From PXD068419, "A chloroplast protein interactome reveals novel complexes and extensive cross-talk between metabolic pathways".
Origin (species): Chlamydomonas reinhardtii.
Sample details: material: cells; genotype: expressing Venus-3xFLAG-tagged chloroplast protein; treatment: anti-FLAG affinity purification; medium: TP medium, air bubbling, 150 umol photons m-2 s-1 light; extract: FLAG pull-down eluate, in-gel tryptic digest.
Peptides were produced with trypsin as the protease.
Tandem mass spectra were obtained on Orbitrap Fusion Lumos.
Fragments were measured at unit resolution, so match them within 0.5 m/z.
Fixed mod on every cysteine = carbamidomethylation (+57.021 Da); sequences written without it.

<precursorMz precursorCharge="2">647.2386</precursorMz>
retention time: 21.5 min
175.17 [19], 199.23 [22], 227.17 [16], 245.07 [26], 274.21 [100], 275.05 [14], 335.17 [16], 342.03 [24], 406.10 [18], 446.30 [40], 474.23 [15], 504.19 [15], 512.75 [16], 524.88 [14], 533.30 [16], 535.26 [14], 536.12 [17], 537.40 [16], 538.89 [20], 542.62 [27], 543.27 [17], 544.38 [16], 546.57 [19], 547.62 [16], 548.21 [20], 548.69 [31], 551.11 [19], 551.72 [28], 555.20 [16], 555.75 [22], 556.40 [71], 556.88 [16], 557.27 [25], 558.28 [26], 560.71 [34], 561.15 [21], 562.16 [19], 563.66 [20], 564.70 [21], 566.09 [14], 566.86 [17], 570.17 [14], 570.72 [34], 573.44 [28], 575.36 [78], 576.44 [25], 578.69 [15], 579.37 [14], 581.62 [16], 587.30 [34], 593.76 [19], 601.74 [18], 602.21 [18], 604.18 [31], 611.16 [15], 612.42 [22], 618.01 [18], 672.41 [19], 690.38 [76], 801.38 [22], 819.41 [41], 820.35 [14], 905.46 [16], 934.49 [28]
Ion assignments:
175.17 y_1
274.21 y_2
446.30 y_4
575.36 y_5
690.38 y_6
819.41 y_7
934.49 y_8
245.07 b_2
604.18 b_5
905.46 b_8
558.28 y_5-NH3
801.38 y_7-H2O
227.17 b_2-H2O
576.44 y_5 iso1
820.35 y_7 iso1
Possible sequences: {"EDDDEDEGDVR": "99%"}
Mods: none
Elemental formula: C48H72N14O28
Calculated mass: 1292.4640 Da
Precursor error: -1.1 ppm
Intensity explained: 36%
Backbone bonds with an ion: 9 of 10
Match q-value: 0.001
Source protein: Ocp3 (OCP3, B0F9V8)
Taxon: Chlamydomonas reinhardtii
Neutral mass: 1292.463 Da
Residues whose order the peaks leave open: E1-D2